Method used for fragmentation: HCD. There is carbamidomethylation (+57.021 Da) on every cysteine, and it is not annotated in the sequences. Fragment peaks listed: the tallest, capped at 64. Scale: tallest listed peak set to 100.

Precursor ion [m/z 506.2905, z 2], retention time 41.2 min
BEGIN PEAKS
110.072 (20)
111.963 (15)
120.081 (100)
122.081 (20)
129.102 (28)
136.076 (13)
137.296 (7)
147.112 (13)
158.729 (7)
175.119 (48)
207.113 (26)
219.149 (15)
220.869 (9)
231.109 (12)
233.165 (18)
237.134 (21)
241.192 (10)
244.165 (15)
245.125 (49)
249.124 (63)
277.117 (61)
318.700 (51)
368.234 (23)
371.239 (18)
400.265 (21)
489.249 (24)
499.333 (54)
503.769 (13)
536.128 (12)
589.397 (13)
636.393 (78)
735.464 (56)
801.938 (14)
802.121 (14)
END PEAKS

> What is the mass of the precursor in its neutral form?
Using (m/z − 1.00728) × 2, the mass is 1010.566 Da.

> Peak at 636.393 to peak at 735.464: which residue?
The step is 99.071; valine (V) has residue mass 99.068 and matches it.

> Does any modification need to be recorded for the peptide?
Negative.

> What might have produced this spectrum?
FEVHVRPK - 0.99

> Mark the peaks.
immonium H 110.072, immonium F 120.081, y1-H2O 129.102, y1 147.112, internal VH 237.134, y2 244.165, a2 249.124, b2 277.117, y5^2 318.700, y6^2 368.234, y3 400.265, y4 499.333, y5 636.393, y6 735.464

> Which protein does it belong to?
Intercellular adhesion molecule 2 (ICAM2, P13598), residues 27 to 34.

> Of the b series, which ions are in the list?
b2.

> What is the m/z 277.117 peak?
That peak, m/z 277.117, is b2: the first 2 residues (FE), charge 1+.

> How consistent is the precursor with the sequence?
The deviation from the calculated m/z of 506.2904 is +0.3 ppm.